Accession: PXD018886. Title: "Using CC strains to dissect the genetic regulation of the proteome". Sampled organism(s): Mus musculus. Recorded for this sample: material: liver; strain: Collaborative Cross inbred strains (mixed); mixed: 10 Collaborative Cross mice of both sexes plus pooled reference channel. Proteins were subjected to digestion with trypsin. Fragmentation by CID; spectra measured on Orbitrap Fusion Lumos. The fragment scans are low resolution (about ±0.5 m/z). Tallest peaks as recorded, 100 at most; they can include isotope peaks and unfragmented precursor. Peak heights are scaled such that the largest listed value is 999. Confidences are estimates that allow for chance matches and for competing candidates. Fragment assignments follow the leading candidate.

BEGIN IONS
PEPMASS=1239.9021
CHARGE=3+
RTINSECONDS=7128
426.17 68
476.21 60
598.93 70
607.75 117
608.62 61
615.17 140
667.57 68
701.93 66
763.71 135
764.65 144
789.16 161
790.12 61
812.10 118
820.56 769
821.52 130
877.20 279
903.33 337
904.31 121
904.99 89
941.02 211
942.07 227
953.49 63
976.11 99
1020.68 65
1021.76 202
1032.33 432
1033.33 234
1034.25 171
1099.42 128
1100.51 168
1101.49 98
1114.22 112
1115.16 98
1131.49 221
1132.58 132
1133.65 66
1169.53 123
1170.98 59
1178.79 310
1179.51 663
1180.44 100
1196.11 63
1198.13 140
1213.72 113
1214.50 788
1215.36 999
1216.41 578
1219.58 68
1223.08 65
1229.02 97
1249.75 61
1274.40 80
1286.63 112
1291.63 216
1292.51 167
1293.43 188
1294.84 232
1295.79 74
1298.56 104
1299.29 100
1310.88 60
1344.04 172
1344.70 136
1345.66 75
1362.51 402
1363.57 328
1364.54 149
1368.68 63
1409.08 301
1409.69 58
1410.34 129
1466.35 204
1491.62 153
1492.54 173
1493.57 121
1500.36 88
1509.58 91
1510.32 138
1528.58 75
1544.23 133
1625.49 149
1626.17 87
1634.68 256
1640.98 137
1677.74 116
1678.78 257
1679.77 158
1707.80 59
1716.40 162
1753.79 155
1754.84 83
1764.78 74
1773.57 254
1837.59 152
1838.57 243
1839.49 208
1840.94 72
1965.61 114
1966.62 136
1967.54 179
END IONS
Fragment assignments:
- 615.17: y_4
- 789.16: y_6
- 903.33: y_7
- 1032.33: y_8
- 1131.49: y_9
- 1291.63: y_10
- 1362.51: y_11
- 1491.62: y_12
- 1677.74: y_13
- 1837.59: y_14
- 1965.61: y_15
- 1099.42: b_7
- 1214.50: b_8
- 607.75: b_8^2
- 820.56: b_12^2
- 877.20: b_13^2
- 941.02: b_14^2
- 1114.22: b_16^2
- 1178.79: b_17^2
- 1344.04: b_20^2
- 426.17: b_2-18
- 1169.53: b_17-18^2
- 790.12: y_6 isotope
- 904.31: y_7 isotope
- 1033.33: y_8 isotope
- 1132.58: y_9 isotope
- 1292.51: y_10 isotope
- 1363.57: y_11 isotope
- 1492.54: y_12 isotope
- 1966.62: y_15 isotope
ID: (tmt)-TIHNQEFDPTNLLQC(cam)WEAC(cam)VENSSYYNR
ID confidence: 99%
Modified residues: a TMT 6/10/11-plex tag on the N-terminus, carbamidomethylation on C15 and carbamidomethylation on C19
Molecular formula: C158[13C]4H238N43[15N]O53S2
Theoretical neutral mass: 3716.6827 Da
Mass error: +0.5 ppm
Backbone bonds with an ion: 14 of 27
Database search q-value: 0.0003
From protein: Aldehyde oxidase 3 (Aox3, G3X982)
Location: 958-985
Measured neutral mass: 3716.684 Da